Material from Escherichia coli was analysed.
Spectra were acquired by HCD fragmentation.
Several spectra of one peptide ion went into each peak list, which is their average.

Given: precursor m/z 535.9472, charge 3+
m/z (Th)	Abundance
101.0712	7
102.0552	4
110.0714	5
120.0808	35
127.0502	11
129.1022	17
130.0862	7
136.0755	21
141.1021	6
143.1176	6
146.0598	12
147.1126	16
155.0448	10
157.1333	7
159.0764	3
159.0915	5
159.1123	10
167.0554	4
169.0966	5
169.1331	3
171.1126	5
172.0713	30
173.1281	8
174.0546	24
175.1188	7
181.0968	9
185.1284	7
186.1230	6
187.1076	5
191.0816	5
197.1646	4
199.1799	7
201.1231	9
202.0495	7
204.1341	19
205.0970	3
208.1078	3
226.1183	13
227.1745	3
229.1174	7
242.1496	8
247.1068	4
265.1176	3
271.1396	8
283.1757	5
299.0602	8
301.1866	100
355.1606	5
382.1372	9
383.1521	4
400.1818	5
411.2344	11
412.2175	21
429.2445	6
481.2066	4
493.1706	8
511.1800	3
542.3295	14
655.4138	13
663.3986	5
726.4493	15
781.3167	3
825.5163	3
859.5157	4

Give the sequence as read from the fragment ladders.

Precursor neutral mass is 1604.820 Da (m/z 535.9472, charge state 3+).

y-ion ladder, read starting at the C-terminus, from H2O plus a proton (19.018):
y1 147.1126: +128.0948 = K
y2 204.1341: +57.0215 = G
y3 301.1866: +97.0525 = P
y4 429.2445: +128.0579 = Q
y5 542.3295: +113.0850 = L/I
y6 655.4138: +113.0843 = L/I
y7 726.4493: +71.0355 = A
y8 825.5163: +99.0670 = V
From the last y ion up to MH+: 780.31 = an unassigned stretch

b series from the N-terminal end, starting value H+ (1.007):
b2 172.0713: +171.0640 = a gap consistent with G + N
b3 271.1396: +99.0683 = V
b4 400.1818: +129.0422 = E
b 781.3167: +381.1349 = an unassigned stretch

Result: <gap 171.0640>VE<gap 381.1349>VALLQPGK, incomplete where a mass is shown. I and L are not distinguished.

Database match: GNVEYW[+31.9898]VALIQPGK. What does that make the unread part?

GN accounts for the 171.0640 gap (calc. 171.064).
YW[+31.9898] accounts for the 381.1349 gap (calc. 381.132).
Total: 1604.820 Da calculated, 1604.820 Da from the precursor.

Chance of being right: 99%
Peaks accounted for: 147.1126 (y1+); 204.1341 (y2+); 301.1866 (y3+); 429.2445 (y4+); 542.3295 (y5+); 655.4138 (y6+); 726.4493 (y7+); 825.5163 (y8+); 172.0713 (b2+); 271.1396 (b3+); 400.1818 (b4+); 781.3167 (b6+); 129.1022 (y1-H2O+); 130.0862 (y1-NH3+); 186.1230 (y2-H2O+); 187.1076 (y2-NH3+); 283.1757 (y3-H2O+); 411.2344 (y4-H2O+); 412.2175 (y4-NH3+); 155.0448 (b2-NH3+); 383.1521 (b4-NH3+); 143.1176 (int. VA-CO); 157.1333 (int. AL-CO); 171.1126 (int. VA); 185.1284 (int. AL); 199.1799 (int. LI-CO); 201.1231 (int. VE-CO); 226.1183 (int. QP); 227.1745 (int. LI); 229.1174 (int. VE); 242.1496 (int. IQ); 382.1372 (int. YW[+31.9898]); 481.2066 (int. YW[+31.9898]V); 493.1706 (int. EYW[+31.9898]-H2O); 511.1800 (int. EYW[+31.9898]); 101.0712 (imm. Q); 102.0552 (imm. E); 136.0755 (imm. Y); 159.0915 (imm. W)